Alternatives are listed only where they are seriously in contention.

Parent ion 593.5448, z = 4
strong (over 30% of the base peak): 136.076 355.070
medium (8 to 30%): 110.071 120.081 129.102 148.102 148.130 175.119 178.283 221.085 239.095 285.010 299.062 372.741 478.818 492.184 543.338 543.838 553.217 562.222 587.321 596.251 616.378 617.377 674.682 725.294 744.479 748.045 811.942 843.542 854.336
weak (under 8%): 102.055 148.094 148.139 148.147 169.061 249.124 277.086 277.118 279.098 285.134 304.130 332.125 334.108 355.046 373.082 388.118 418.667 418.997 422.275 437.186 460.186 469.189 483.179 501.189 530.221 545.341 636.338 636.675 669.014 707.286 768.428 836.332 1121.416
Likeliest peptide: EGYDFHSSSEFEIVKAIKER - almost certain
Mods: none
Chemical formula: C106H159N27O35
Calculated mass: 2370.1492 Da
Mass error: +0.4 ppm
Matched intensity: 39%
Backbone bonds with an ion: 13 of 19
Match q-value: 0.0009
From protein: Alpha-centractin (ACTR1A, P61163)
Organism: Homo sapiens
Measured neutral mass: 2370.150 Da
Fragment matches: 175.12 (y1) | 545.34 (y4) | 616.38 (y5) | 744.48 (y6) | 372.74 (y6^2) | 843.54 (y7) | 422.28 (y7^2) | 478.82 (y8^2) | 543.34 (y9^2) | 768.43 (y13^2) | 811.94 (y14^2) | 587.32 (y15^3) | 636.34 (y16^3) | 674.68 (y17^3) | 748.05 (y19^3) | 836.33 (b7) | 418.67 (b7^2) | 169.06 (b2-H2O) | 332.13 (b3-H2O) | 1121.42 (b10-H2O) | 102.06 (a1) | 110.07 (H immonium) | 120.08 (F immonium) | 136.08 (Y immonium) | 543.84 (y9^2 iso1) | 636.68 (y16^3 iso1)

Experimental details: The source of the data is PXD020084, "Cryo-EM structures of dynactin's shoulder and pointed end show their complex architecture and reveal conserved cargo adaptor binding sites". The specimen is from Homo sapiens. Sample conditions: run type: fraction series; material: purified dynactin complex from brain; treatment: BS3 crosslinking; dose: 1.5 mM BS3; time: 2 hours crosslinking at 4 °C; extract: strong cation exchange crosslink enrichment; fraction: SCX fractions 22-23. The enzyme used for digestion was trypsin. For these measurements the instrument was Orbitrap Fusion Lumos.